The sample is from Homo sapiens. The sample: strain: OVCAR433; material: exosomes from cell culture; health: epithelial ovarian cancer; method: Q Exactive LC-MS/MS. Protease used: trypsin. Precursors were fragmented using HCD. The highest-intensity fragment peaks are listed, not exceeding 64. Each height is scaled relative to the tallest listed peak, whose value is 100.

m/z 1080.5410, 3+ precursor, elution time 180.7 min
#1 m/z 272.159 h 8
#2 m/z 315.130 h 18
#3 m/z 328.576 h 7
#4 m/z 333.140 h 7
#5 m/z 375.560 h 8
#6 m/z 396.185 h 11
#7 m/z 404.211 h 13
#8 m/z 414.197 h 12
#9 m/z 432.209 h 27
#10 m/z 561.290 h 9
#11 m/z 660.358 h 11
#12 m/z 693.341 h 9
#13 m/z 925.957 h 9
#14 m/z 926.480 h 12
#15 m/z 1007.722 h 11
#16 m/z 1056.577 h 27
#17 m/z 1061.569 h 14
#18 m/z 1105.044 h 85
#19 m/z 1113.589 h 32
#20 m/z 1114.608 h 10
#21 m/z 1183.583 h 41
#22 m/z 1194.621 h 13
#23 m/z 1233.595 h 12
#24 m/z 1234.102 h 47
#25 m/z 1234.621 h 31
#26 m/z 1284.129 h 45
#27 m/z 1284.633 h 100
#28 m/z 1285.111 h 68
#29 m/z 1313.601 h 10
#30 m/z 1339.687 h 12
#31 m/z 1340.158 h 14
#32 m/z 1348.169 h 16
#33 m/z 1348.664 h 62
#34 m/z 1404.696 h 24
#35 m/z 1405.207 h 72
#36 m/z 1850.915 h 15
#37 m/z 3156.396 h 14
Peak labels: 561.290 = y5, 660.358 = y6 +V, 1105.044 = y18 2+, 1233.595 = y21 2+ +TGV, 1284.129 = y22 2+ +T, 1348.169 = y23 2+ +Q, 1404.696 = y24 2+ +I, 333.140 = b4, 432.209 = b5 +V, 1234.102 = b22 2+, 1340.158 = b24 2+ +LV, 315.130 = b4-H2O, 414.197 = b5-H2O, 404.211 = a5, 1284.633 = y22 2+ M+1, 1405.207 = y24 2+ M+1
Best hit: STSGVIQTTGVPFDREEQELYELVVEASR
Confidence in the match: 90%
Mods: none
Formula: C140H223N37O51
Calculated mass: 3238.5994 Da
Precursor mass error: +0.6 ppm
Explained intensity: 55%
From protein: Protocadherin Fat 3 (FAT3, Q8TDW7)
Position in protein: 2030-2058
Order not fixed by the main ion series: S1-G4, T9-V11, P12-E22, V25-R29